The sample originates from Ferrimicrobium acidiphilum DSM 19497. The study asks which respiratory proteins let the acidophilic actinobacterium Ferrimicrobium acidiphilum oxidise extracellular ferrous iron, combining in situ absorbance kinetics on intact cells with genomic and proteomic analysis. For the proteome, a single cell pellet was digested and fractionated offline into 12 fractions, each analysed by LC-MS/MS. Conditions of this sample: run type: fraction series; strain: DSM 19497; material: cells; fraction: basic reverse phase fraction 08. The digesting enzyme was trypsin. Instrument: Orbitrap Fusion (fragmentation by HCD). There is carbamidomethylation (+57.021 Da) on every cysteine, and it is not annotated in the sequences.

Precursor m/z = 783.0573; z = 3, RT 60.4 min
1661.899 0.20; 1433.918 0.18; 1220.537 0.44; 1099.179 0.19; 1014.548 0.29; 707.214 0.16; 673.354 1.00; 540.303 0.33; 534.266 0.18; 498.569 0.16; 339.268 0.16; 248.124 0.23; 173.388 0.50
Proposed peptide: GAYELLEDAEEILDLPVGATTQ, probability 60%
Neutral mass: 2346.150 Da
Fragment annotation: 673.354 y7+; 1220.537 b11+; 1014.548 y10+; 248.124 y2+; 534.266 b5+